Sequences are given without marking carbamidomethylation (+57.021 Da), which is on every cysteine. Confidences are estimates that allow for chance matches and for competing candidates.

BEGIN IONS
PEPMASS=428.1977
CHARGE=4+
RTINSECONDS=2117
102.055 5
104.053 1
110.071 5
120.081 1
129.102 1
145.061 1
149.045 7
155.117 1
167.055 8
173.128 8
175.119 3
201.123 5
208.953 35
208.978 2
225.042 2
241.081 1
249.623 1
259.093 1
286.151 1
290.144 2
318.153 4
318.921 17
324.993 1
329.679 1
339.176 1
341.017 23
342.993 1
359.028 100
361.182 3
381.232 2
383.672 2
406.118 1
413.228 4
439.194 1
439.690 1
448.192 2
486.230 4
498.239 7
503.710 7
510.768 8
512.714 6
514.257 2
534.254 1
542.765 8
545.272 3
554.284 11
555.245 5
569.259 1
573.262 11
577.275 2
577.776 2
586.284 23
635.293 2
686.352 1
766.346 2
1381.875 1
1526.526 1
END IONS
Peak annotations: b5 573.262 | y4 498.239 | y8-H2O^2+ 503.710 | y8^2+ 512.714 | immonium H 110.071 | b5-H2O 555.245 | a1 102.055 | y5^2+ 318.153 | b4 486.230 | y1 175.119 | y3 361.182 | y5 635.293 | y6^2+ 383.672 | y6 766.346 | y7^2+ 448.192 | y2 290.144 | y7-H2O^2+ 439.194 | y9^2+ 569.259 | b3-H2O 339.176 | immonium M 104.053 | b2 286.151 | y4^2+ 249.623 | b6 686.352
Best match: ERAESIEEMHHADR
Estimated confidence: high
Mods: none
Precursor error: +1.7 ppm
Intensity explained: 22%
Bonds covered: 11 of 13
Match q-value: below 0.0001
Order not fixed by the main ion series: E1-R2, A3-E4

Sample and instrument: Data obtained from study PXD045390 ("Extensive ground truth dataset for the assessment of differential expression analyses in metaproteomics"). The digest was prepared with trypsin. Fragmentation: HCD; instrument: Orbitrap Exploris 480.